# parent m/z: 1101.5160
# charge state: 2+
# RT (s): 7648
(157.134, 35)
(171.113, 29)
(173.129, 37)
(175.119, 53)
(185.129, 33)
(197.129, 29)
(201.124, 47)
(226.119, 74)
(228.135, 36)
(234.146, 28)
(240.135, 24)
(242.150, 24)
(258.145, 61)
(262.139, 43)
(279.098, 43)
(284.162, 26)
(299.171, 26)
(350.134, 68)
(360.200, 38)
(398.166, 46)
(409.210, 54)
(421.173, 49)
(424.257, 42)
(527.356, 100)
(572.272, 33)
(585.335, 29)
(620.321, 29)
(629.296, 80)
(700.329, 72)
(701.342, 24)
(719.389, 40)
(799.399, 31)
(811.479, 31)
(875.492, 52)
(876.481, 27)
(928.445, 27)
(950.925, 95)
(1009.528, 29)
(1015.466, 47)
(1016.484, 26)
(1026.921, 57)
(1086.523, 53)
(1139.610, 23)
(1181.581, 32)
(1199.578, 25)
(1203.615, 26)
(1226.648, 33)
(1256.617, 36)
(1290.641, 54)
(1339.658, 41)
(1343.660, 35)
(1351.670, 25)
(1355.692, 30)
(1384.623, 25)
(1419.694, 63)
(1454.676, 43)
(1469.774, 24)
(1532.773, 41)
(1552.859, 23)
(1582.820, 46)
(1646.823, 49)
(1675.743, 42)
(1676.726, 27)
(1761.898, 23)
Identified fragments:
m/z 173.129: a2
m/z 201.124: b2
m/z 228.135: internal VAG
m/z 240.135: internal SGL-H2O
m/z 242.150: internal GLA
m/z 258.145: internal SGL
m/z 262.139: y2
m/z 284.162: b3-H2O
m/z 398.166: internal PQGD
m/z 409.210: y3
m/z 572.272: y4
m/z 629.296: y5
m/z 700.329: y6
m/z 799.399: y7
m/z 928.445: y8
m/z 950.925: y18^2
m/z 1015.466: y9
m/z 1086.523: y10
m/z 1181.581: y11-H2O
m/z 1199.578: y11
m/z 1256.617: y12
m/z 1343.660: y13
m/z 1675.743: y16
Candidates: {"LSTPQGDC[+57.0215]SGLASEVAGYFDK": "almost certain, 99%"}
Chemical formula: C94H144N24O35S | Mass error: +10.3 ppm | Intensity explained: 39% | Backbone bonds with an ion: 15 of 20

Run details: Enzyme used for proteolysis: trypsin. Which instrument? Q Exactive.